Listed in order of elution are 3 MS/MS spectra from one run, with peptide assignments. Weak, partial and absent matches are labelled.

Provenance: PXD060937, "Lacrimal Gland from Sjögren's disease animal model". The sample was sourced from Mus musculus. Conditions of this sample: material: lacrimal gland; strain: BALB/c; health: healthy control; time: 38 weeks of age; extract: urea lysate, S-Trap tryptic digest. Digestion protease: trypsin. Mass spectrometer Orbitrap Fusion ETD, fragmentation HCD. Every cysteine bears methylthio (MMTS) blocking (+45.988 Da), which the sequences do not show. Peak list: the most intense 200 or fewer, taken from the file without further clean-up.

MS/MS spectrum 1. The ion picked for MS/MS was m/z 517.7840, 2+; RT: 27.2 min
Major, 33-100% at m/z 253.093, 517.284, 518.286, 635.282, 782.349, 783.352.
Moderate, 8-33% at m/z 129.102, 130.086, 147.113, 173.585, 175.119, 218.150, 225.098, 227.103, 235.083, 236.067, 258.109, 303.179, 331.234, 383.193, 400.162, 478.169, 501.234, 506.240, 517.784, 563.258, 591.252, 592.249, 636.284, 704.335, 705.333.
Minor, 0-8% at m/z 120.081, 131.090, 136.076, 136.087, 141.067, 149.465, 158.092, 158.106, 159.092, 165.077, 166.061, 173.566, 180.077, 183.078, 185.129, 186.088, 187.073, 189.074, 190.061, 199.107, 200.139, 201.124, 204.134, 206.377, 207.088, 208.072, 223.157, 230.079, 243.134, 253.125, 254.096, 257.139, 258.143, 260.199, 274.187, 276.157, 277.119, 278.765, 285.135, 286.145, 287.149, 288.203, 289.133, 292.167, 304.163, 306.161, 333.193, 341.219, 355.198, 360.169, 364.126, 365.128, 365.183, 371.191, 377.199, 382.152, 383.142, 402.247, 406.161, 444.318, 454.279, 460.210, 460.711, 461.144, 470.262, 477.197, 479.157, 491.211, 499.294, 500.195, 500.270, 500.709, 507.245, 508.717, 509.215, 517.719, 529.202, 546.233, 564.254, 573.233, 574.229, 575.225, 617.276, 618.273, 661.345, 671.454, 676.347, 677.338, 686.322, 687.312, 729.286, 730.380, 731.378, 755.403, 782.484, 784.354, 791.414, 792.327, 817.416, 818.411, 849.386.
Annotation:
147.113 y1 +K
218.150 y2 +A
331.234 y3 +I
444.318 y4 +I
782.484 y7 +E(-18.01)NI
253.093 b2 +DH
364.126 b3 +E(-18.01)
478.169 b4 +N
591.252 b5 +I
704.335 b6 +I
817.416 b7 +I
129.102 y1-H2O
130.086 y1-NH3
200.139 y2-H2O
201.124 y2-NH3
235.083 b2-H2O
461.144 b4-NH3
574.229 b5-NH3
686.322 b6-H2O
687.312 b6-NH3
225.098 a2
563.258 a5
676.347 a6
517.784 prec^2+
341.219 int NII
131.090 y1-NH3 iso1
254.096 b2 iso1
365.128 b3 iso1
705.333 b6 iso1
Candidate: DHE(-18.01)NIIIAK [90%]

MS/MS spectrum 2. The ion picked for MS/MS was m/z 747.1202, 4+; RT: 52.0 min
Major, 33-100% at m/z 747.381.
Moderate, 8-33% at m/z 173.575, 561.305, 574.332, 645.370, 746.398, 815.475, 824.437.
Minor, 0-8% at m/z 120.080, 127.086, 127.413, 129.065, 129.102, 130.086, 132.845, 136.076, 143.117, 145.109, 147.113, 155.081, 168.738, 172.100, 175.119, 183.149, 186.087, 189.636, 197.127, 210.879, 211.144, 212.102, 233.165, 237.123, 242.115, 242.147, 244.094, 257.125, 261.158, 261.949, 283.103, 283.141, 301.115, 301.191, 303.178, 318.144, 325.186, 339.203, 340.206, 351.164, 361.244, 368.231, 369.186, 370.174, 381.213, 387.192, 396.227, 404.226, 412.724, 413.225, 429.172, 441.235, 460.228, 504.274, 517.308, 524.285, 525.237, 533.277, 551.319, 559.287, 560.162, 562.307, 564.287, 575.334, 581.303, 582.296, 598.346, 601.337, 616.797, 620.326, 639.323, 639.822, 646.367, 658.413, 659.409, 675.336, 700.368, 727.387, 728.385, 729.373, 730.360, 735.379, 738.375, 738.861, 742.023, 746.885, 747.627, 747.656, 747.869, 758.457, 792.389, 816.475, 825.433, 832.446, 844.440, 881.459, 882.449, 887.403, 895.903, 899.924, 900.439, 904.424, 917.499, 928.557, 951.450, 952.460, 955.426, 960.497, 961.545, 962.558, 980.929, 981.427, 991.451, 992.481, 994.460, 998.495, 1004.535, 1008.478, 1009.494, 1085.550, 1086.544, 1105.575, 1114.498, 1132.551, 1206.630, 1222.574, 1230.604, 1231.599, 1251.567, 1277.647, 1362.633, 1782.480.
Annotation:
175.119 y1 +R
303.178 y3 +GA
404.226 y4 +T
517.308 y5 +L
574.332 y6 +G
645.370 y7 +A
758.457 y8 +I
815.475 y9 +G
928.557 y10 +L
598.346 y13^2+ +P(+15.99)GP
244.094 b3 +GDA
301.115 b4 +G
429.172 b5 +Q
1251.567 b14
895.903 b20^2+
980.929 b22^2+ +P(+15.99)G
283.103 b4-H2O
242.115 int P(+15.99)GA
257.125 int AGQ
283.141 int QGP
325.186 int GPLG
370.174 int AGQP(+15.99)
381.213 int P(+15.99)GPL
396.227 int KGPP(+15.99)
551.319 int P(+15.99)GPLGI
575.334 y6 iso1
816.475 y9 iso1
981.427 b22^2+ iso1
Candidate: GDAGQP(+15.99)GEKGPP(+15.99)GAQGPP(+15.99)GSP(+15.99)GPLGIAGLTGAR [55%] or another sequence or form [45%]

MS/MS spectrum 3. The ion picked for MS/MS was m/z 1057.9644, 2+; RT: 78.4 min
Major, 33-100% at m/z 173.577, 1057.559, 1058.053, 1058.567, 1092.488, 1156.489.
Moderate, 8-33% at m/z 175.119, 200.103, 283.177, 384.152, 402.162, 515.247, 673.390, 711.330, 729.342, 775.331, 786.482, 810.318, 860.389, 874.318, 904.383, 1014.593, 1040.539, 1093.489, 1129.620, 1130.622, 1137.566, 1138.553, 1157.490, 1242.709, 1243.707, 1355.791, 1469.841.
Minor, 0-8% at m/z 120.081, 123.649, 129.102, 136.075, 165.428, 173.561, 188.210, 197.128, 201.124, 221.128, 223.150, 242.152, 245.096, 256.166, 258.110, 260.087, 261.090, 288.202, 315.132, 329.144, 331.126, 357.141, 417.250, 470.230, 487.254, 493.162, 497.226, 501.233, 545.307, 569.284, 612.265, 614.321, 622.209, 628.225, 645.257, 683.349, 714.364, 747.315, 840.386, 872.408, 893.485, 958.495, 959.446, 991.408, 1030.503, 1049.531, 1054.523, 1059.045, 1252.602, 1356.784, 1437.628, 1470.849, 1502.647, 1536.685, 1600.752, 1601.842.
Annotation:
874.318 y7
1156.489 y10 +PGK
260.087 b3 +SGD
331.126 b4 +A
402.162 b5 +A
515.247 b6 +I
614.321 b7 +V
729.342 b8 +D
860.389 b9 +M
959.446 b10 +V
810.318 y7-CH4SO
1092.488 y10-CH4SO
1437.628 y13-CH4SO
1536.685 y14-CH4SO
384.152 b5-H2O
711.330 b8-H2O
487.254 a6
256.166 int AAI
258.110 int DAA
283.177 int PGK
315.132 int GDAA
493.162 int PM(+15.99)CV
622.209 int PM(+15.99)CVE
120.081 F immonium
1093.489 y10-CH4SO iso1
1157.490 y10 iso1
Candidate: SGDAAIVDMVPGKPM(+15.99)CVESF [40%] or SGDAAIVDMVPGKP(+15.99)MCVESF [30%] or SGDAAIVDMVP(+15.99)GKPMCVESF [20%]
Positional isomers that this scan does not fully resolve.